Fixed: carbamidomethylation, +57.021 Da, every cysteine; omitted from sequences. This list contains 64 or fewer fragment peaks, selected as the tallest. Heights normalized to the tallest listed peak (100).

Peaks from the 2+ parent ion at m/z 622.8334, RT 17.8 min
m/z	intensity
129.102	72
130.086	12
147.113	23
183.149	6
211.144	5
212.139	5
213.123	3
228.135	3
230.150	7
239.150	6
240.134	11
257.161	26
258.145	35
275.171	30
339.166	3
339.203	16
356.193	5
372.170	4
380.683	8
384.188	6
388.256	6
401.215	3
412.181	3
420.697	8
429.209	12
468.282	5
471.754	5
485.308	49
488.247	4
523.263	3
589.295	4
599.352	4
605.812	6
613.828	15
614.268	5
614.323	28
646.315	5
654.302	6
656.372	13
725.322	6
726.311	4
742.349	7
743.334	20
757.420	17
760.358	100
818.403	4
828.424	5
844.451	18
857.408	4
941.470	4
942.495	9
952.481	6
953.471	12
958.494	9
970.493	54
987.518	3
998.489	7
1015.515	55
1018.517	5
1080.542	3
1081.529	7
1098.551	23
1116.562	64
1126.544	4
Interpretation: KTGNSTGNPLQK
Confidence: firm, 99%
Calculated monoisotopic mass: 1243.6521 Da
Mass error: +0.1 ppm
Measured neutral mass: 1243.652 Da
Order not fixed by the main ion series: none
Fragment matches:
129.102	72	y1-H2O
130.086	12	y1-NH3
147.113	23	y1
183.149	6	PL-CO internal
211.144	5	PL internal
212.139	5	b2-H2O
213.123	3	b2-NH3
228.135	3	?
230.150	7	b2
239.150	6	?
240.134	11	?
257.161	26	y2-H2O
258.145	35	y2-NH3
275.171	30	y2
339.166	3	?
339.203	16	PLQ internal
356.193	5	?
372.170	4	b8-NH3^2+
380.683	8	b8^2+
384.188	6	b4-NH3
388.256	6	y3
401.215	3	b4
412.181	3	?
420.697	8	b9-NH3^2+
429.209	12	b9^2+
468.282	5	y4-NH3
471.754	5	?
485.308	49	y4
488.247	4	b5
523.263	3	?
589.295	4	b6
599.352	4	y5
605.812	6	?
613.828	15	precursor-H2O^2+
614.268	5	?
614.323	28	precursor-NH3^2+
646.315	5	b7
654.302	6	?
656.372	13	y6
725.322	6	?
726.311	4	?
742.349	7	b8-H2O
743.334	20	b8-NH3
757.420	17	y7
760.358	100	b8
818.403	4	?
828.424	5	?
844.451	18	y8
857.408	4	b9
941.470	4	y9-NH3
942.495	9	a10
952.481	6	b10-H2O
953.471	12	b10-NH3
958.494	9	y9
970.493	54	b10
987.518	3	?
998.489	7	y10-NH3
1015.515	55	y10
1018.517	5	?
1080.542	3	b11-H2O
1081.529	7	b11-NH3
1098.551	23	b11
1116.562	64	y11
1126.544	4	?

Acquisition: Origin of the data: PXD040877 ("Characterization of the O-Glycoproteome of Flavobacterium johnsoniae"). The material is from Flavobacterium johnsoniae UW101. Recorded for this sample: strain: UW101; extract: SDS-PAGE gel bands, trypsin digest. Protease: trypsin. Instrument: Orbitrap Fusion Lumos.